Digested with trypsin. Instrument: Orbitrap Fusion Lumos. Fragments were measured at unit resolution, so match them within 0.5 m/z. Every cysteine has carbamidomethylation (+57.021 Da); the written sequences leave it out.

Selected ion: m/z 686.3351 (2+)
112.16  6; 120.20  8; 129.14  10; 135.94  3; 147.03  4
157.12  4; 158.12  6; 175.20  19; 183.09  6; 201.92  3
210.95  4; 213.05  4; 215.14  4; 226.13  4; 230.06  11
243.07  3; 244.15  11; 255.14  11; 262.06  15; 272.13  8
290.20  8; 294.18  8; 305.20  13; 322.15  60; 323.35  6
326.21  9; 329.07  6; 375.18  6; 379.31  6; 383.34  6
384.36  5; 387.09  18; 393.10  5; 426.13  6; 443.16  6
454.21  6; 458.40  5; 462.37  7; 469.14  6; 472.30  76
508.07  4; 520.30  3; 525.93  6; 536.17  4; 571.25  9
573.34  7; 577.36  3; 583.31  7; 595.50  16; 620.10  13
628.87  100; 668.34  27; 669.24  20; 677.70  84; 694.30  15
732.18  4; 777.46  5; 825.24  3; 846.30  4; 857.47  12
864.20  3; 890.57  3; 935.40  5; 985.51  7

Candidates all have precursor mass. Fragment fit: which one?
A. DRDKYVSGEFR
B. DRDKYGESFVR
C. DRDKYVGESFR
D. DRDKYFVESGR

Select A (DRDKYVSGEFR). Matches (b and y ions) = 13 for A, 9 for B, 11 for C and 10 for D.

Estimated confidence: 0.99
Ions assigned: imm. F = 120.20, imm. Y = 135.94, y1-H2O = 157.12, y1-NH3 = 158.12, y1 = 175.20, a2 = 244.15, b2-NH3 = 255.14, b2 = 272.13, y2-NH3 = 305.20, y2 = 322.15, b3 = 387.09, y4 = 508.07, y5-H2O = 577.36, y5 = 595.50, y10-H2O(2+) = 620.10, y10(2+) = 628.87, parent-H2O(2+) = 677.70, y6 = 694.30, b6 = 777.46, b7-H2O = 846.30, y7 = 857.47, y8 = 985.51